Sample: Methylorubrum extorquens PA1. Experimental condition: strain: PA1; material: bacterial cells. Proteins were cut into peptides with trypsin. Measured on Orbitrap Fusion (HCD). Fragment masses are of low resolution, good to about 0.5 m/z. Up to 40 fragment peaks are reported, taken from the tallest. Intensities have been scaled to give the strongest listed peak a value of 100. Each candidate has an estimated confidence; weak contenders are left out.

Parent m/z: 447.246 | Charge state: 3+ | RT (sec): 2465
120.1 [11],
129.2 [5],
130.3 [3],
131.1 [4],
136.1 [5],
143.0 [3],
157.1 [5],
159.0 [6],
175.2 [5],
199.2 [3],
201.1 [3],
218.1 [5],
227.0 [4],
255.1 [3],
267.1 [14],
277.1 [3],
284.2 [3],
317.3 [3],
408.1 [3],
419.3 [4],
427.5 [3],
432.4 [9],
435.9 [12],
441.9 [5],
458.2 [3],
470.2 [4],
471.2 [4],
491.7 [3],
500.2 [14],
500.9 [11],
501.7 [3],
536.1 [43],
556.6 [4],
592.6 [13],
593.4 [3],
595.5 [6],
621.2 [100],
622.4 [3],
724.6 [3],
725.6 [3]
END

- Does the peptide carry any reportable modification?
  The answer is no.

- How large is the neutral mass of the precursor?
  It comes to 1338.716 Da, via (m/z − 1.00728) × 3.

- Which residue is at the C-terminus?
  R = arginine.

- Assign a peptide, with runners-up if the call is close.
  VGLAEQAGRWPR (99%)

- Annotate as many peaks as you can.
  - 621.2: y11 2+
- 536.1: y9 2+
- 500.2: y8 2+
- 592.6: y10 2+
- 435.9: y7 2+
- 159.0: immonium W
- 129.2: a2
- 175.2: y1
- 470.2: b5
- 255.1: y2-NH3
- 458.2: y3

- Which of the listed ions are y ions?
  y1, y3, y7, y8, y9, y10 and y11.